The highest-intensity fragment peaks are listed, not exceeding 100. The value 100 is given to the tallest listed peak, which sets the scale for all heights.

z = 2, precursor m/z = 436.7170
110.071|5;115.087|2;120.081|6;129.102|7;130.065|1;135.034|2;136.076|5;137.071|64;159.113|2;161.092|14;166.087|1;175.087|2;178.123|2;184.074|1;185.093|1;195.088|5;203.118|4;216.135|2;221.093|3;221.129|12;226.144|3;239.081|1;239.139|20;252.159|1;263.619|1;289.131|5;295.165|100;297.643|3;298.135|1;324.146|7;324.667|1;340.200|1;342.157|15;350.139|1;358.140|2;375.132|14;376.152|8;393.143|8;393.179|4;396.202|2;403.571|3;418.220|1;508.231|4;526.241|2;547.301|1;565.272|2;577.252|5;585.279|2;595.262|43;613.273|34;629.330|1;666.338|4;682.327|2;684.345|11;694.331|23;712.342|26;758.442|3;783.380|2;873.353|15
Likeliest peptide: HGFPSSVAA
Conf.: confident, 99%
Formula: C39H57N11O12 | Explained intensity: 39% | Backbone bonds with an ion: 6 of 8 | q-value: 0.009 | Observed mass: 871.419 Da
Peak annotations:
110.071: imm(H)
120.081: imm(F)
161.092: y2
195.088: b2
298.135: b6-H2O²⁺
324.146: b3-H2O
342.157: b3
508.231: b5-H2O
526.241: b5
585.279: a6
595.262: b6-H2O
613.273: b6
684.345: a7
694.331: b7-H2O
712.342: b7
783.380: b8

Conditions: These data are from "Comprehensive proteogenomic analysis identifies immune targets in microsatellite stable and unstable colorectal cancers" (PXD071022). Species of origin: Homo sapiens. Sample details: material: primary tumor tissue (colon); clinical group: colorectal adenocarcinoma; extract: HLA class I peptides (W6/32 immunoprecipitation). Keep in mind that nobody digested this sample with a protease before measuring it. Source instrument: Orbitrap Ascend.